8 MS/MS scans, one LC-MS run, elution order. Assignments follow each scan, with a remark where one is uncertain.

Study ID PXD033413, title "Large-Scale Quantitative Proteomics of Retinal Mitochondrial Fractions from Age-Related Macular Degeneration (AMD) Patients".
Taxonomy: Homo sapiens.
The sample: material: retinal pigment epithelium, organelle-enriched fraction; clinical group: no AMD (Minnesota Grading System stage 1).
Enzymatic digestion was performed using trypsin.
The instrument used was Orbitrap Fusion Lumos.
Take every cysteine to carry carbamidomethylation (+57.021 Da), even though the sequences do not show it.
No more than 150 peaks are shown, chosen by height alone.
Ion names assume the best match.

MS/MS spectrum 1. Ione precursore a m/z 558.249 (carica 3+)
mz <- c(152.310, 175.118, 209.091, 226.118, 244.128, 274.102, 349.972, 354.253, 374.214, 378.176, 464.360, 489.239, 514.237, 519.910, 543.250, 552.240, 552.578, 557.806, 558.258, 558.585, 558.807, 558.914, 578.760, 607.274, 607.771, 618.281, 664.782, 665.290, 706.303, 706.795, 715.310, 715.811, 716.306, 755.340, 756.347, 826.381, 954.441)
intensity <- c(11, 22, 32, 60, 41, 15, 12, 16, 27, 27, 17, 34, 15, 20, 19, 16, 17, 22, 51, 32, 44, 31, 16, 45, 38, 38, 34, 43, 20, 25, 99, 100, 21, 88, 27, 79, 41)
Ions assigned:
* 175.118 = y1 +R
* 374.214 = y3 +AQ
* 489.239 = y4 +D
* 618.281 = y5 +E
* 755.340 = y6 +H
* 378.176 = y6^2
* 826.381 = y7 +A
* 954.441 = y8 +Q
* 543.250 = y9^2 +M
* 578.760 = y10^2 +A
* 607.274 = y11^2 +G
* 664.782 = y12^2 +D
* 715.310 = y13^2 +T
* 519.910 = y14^3 +K
* 244.128 = b2 +DK
* 706.303 = y13-H2O^2
* 706.795 = y13-NH3^2
* 226.118 = b2-H2O
* 552.240 = p-H2O^3
* 274.102 = TDG internal
* 552.578 = p-H2O^3 iso1
* 607.771 = y11^2 iso1
* 715.811 = y13^2 iso1
* 756.347 = y6 iso1
Top hit: DKTDGAMQAHEDAQR, confident
Modifications: none
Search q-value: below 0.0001
Taxon: Homo sapiens

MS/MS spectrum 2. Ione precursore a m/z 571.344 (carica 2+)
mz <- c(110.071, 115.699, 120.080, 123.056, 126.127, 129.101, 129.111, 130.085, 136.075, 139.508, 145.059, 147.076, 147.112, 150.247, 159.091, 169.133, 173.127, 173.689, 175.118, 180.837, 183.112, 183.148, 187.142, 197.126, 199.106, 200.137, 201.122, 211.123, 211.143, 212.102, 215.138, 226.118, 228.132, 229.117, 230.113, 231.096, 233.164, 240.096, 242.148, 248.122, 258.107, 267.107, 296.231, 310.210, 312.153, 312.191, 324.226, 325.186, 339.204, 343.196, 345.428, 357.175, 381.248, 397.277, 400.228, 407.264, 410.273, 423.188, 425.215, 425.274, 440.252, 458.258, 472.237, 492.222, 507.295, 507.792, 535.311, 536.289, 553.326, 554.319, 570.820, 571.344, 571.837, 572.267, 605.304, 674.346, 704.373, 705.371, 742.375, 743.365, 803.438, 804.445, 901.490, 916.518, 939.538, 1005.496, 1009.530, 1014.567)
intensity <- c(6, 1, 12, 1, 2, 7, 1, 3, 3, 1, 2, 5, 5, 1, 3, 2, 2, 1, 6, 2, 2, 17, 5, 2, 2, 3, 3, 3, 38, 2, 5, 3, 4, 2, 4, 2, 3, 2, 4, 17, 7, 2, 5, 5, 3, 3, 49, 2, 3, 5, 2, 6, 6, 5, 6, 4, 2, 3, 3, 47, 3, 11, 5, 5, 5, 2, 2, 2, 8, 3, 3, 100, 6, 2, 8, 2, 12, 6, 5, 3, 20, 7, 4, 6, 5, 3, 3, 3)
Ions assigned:
* 147.112 = y1 +K
* 492.222 = y4 +ESE
* 605.304 = y5 +I
* 704.373 = y6 +V
* 197.126 = b2 +VP
* 310.210 = b3 +L
* 129.101 = y1-H2O
* 130.085 = y1-NH3
* 381.248 = b7-H2O^2
* 169.133 = a2
* 705.371 = y6 iso1
Top hit: VPLKVIESEK, probable
Modifications: none
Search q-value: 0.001
Taxon: Homo sapiens

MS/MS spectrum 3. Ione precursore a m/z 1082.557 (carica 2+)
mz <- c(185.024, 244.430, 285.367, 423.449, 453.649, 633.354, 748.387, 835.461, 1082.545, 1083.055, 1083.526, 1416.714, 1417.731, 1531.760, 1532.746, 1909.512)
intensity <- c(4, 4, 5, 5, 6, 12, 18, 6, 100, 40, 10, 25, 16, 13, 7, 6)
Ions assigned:
* 1416.714 = y12
* 1531.760 = y13 +D
* 633.354 = b5
* 748.387 = b6 +D
Top hit: LYDKIDPEKLSVNSHFMK, possible

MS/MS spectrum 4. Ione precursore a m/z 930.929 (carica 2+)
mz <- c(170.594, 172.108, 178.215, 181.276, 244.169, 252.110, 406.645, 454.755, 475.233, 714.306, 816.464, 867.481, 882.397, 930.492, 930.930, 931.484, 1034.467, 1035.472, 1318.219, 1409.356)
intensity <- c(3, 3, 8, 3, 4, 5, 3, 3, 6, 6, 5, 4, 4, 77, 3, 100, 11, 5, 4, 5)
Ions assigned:
* 475.233 = y4
* 1034.467 = y9
* 252.110 = b3 +GGH
* 714.306 = b7
* 930.930 = p^2
* 1035.472 = y9 iso1
Top hit: GGHMSLMLPGYNQPACK, probable
Modifications: only the fixed ones
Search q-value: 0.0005
Taxon: Homo sapiens

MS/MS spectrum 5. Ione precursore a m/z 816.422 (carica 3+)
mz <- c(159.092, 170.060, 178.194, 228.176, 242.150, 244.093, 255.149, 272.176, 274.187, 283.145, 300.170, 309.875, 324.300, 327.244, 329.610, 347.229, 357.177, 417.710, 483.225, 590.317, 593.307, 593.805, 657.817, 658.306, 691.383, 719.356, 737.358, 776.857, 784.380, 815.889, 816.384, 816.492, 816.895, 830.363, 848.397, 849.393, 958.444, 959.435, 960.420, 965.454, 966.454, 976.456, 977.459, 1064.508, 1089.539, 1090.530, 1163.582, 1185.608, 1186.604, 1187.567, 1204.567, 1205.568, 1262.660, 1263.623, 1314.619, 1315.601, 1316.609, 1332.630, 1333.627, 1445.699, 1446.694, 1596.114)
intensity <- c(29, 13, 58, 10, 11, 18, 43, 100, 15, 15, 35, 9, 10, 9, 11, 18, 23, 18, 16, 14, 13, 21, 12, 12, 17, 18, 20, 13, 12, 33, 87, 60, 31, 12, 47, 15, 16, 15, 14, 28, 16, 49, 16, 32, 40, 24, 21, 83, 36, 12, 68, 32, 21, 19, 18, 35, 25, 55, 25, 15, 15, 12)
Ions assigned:
* 274.187 = y2 +VR
* 1185.608 = y10
* 593.307 = y10^2
* 737.358 = b7
* 417.710 = b8^2 +P
* 965.454 = b9 +M
* 483.225 = b9^2
* 1064.508 = b10 +V
* 1163.582 = b11 +V
* 1262.660 = b12 +V
* 719.356 = b7-H2O
* 966.454 = b9 iso1
* 1186.604 = y10 iso1
Top hit: RPEGPAEPMVVVPVDVEKEDVR, probable
Modifications: none
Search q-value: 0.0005
Taxon: Homo sapiens

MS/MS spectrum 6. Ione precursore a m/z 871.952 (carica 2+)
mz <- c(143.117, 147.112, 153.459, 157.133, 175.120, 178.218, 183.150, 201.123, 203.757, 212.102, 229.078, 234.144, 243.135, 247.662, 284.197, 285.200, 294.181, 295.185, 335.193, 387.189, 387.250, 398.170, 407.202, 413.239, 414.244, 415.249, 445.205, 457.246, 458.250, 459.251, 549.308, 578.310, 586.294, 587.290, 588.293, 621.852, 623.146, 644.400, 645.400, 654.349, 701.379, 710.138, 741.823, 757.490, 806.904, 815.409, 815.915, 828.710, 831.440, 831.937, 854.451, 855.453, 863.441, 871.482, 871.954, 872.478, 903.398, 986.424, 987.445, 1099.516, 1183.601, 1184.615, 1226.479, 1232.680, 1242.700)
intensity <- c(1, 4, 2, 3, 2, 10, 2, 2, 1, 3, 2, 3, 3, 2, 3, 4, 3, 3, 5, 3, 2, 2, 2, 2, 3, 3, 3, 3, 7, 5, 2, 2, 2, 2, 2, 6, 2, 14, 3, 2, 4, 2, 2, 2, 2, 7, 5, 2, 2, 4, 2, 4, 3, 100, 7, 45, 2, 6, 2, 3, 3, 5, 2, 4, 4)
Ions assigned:
* 147.112 = y1 +K
* 234.144 = y2 +S
* 335.193 = y3 +T
* 644.400 = y6 +PVL
* 757.490 = y7 +I
* 1232.680 = y11
* 815.409 = y15^2
* 986.424 = b9
* 1099.516 = b10 +I
* 806.904 = y15-NH3^2
* 183.150 = a2
* 863.441 = p-NH3^2
* 871.954 = p^2
* 398.170 = PNGE internal
* 645.400 = y6 iso1
* 815.915 = y15^2 iso1
Top hit: IPNGENETMIPVLTSK, probable
Modifications: none
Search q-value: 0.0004
Taxon: Homo sapiens

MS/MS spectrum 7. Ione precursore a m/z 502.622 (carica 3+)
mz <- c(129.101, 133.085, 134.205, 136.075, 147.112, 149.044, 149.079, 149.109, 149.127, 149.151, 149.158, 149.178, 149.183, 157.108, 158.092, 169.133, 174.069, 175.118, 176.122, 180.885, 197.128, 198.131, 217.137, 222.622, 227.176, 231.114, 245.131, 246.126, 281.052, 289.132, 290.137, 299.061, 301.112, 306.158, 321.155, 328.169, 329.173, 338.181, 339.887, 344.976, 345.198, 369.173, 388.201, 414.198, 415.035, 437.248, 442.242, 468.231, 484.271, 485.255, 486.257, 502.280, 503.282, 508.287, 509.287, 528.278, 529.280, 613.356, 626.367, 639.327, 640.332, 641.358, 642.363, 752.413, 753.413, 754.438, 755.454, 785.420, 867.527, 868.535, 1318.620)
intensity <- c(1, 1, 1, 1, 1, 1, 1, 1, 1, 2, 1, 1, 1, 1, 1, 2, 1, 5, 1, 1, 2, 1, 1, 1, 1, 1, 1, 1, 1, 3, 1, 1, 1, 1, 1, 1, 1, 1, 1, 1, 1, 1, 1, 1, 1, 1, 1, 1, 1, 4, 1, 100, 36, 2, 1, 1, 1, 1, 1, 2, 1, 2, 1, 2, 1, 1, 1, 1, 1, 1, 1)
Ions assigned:
* 175.118 = y1 +R
* 338.181 = y2 +Y
* 437.248 = y3 +V
* 508.287 = y4 +A
* 639.327 = y5 +M
* 752.413 = y6 +L
* 528.278 = b5
* 641.358 = b6 +L
* 754.438 = b7 +L
* 867.527 = b8 +L
* 157.108 = y1-H2O
* 158.092 = y1-NH3
* 321.155 = y2-NH3
* 217.137 = LM-CO internal
* 227.176 = LL internal
* 245.131 = LM internal
* 301.112 = DGQ internal
* 414.198 = DGQL internal
* 136.075 = Y immonium
* 176.122 = y1 iso1
* 509.287 = y4 iso1
* 529.280 = b5 iso1
* 640.332 = y5 iso1
* 642.363 = b6 iso1
* 753.413 = y6 iso1
* 868.535 = b8 iso1
Top hit: KVDGQLLLMAVYR, confident
Modifications: none
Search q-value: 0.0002
Taxon: Homo sapiens

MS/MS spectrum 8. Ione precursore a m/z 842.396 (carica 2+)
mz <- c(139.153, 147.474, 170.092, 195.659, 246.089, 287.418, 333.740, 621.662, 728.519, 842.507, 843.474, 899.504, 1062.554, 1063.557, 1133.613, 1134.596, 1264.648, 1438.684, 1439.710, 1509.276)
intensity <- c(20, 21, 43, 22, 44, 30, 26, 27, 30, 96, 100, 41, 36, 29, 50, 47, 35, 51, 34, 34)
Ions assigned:
* 899.504 = y7
* 1062.554 = y8 +Y
* 1133.613 = y9 +A
* 1264.648 = y10 +M
* 1438.684 = y12 +SS
* 246.089 = b2 +NM
* 1063.557 = y8 iso1
Top hit: NMSSMAYSLYLFTR, probable
Modifications: none
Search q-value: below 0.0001
Taxon: Homo sapiens